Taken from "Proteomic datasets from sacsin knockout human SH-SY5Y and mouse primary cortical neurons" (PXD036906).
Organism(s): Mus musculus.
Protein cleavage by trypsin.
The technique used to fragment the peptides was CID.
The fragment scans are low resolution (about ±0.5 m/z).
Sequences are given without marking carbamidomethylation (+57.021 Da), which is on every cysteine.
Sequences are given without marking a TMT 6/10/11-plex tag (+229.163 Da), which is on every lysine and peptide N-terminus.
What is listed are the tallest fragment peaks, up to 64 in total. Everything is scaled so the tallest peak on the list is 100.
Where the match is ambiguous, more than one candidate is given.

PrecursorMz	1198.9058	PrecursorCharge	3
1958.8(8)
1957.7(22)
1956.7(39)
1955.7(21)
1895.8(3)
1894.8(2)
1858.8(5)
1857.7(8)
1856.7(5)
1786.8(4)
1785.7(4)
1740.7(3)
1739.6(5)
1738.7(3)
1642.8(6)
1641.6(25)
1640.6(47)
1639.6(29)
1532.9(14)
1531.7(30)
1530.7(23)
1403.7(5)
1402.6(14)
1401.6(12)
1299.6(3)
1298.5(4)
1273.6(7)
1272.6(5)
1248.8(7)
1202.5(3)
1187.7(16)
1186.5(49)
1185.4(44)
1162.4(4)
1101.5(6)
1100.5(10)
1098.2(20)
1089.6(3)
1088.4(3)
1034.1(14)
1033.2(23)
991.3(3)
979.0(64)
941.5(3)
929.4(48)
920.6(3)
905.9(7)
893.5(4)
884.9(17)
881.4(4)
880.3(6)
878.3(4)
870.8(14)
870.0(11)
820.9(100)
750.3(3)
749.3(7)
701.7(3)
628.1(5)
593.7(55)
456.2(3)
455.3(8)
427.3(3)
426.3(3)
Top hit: LGIDEDEVTAEEPSAAVPDEIPPLEGDEDASR (confidence 90%)
Modified residues: only the fixed ones | Formula: C149[13C]4H241N36[15N]O62 | Intensity explained: 36% | Bond coverage: 14 of 31 | Source protein: Heat shock protein HSP 90-beta (Hsp90ab1, P11499) | Position in protein: 688-719 | Organism: Mus musculus | Neutral mass: 3593.696 Da | Cleavage: one end was not made by the enzyme | Residues the ladder does not order: L1-D4, E5-V8, T9-A10, P13-A15, P18-E20, G26-R32
Fragment matches: 593.7 (y11++), 628.1 (b4), 749.3 (y7), 750.3 (y7 isotope), 870.0 (y16++), 878.3 (y8), 929.4 (b16++), 991.3 (y9), 1033.2 (y20++), 1088.4 (y10), 1100.5 (b8), 1101.5 (b8 isotope), 1162.4 (y22++), 1185.4 (y11), 1272.6 (b10), 1298.5 (y12), 1299.6 (y12 isotope), 1401.6 (b11), 1530.7 (b12), 1639.6 (y15), 1738.7 (y16), 1785.7 (b15), 1786.8 (b15 isotope), 1856.7 (b16), 1955.7 (b17)